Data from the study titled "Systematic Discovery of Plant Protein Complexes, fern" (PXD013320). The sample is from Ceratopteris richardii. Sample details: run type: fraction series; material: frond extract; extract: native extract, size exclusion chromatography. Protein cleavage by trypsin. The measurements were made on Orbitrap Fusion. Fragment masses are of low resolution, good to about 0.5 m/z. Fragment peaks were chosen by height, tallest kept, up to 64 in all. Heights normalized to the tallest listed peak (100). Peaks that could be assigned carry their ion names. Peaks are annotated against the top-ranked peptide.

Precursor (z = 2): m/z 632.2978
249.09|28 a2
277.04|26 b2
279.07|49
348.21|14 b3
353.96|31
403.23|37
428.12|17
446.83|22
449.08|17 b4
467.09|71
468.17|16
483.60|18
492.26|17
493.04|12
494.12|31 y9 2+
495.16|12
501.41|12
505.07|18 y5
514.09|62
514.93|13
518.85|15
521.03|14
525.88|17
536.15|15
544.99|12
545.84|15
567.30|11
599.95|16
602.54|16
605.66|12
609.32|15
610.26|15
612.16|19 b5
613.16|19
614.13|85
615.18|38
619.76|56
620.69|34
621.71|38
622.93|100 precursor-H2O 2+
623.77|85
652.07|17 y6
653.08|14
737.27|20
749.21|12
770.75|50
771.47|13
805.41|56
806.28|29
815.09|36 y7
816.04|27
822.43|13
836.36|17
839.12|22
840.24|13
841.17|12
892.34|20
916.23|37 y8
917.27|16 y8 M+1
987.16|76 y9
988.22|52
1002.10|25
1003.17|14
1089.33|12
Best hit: LYATYFGGDEK
Conf.: 0.99
Mass error: -0.7 ppm
Intensity explained: 25%
Bond coverage: 5 of 10
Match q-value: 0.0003
Organism: Ceratopteris richardii
Precursor neutral mass: 1262.581 Da
Residues the ladder does not order: L1-Y2, G7-K11